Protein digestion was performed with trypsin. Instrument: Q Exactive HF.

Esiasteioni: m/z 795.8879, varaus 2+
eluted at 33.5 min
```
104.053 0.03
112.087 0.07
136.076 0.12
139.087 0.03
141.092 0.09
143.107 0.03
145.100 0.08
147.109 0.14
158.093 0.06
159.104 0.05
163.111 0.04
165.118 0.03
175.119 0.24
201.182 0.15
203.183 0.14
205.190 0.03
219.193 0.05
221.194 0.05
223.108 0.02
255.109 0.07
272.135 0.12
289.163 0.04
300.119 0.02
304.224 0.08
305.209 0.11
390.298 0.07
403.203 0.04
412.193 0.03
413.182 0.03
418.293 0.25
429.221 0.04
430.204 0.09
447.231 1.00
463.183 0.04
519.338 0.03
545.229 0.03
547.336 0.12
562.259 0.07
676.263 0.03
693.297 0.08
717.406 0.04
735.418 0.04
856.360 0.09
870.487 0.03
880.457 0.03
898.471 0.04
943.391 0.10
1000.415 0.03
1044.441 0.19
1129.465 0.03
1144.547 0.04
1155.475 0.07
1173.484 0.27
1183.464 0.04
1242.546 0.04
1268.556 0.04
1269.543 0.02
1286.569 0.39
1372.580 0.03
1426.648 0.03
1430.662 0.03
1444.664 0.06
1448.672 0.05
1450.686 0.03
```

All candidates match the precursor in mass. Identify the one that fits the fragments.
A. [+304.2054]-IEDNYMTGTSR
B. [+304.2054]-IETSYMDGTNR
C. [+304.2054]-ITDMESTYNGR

B, [+304.2054]-IETSYMDGTNR.

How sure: near certain, 99%
Interpreted peaks: {"175.119": "y1", "289.163": "y2", "447.231": "y4", "562.259": "y5", "693.297": "y6", "856.360": "y7", "943.391": "y8", "1044.441": "y9", "1173.484": "y10", "418.293": "b1", "547.336": "b2", "735.418": "b4", "898.471": "b5", "1144.547": "b7", "158.093": "y1-17", "272.135": "y2-17", "429.221": "y4-18", "430.204": "y4-17", "545.229": "y5-17", "676.263": "y6-17", "1155.475": "y10-18", "717.406": "b4-18", "390.298": "a1", "519.338": "a2", "870.487": "a5", "104.053": "imm M", "112.087": "imm R-17", "136.076": "imm Y"}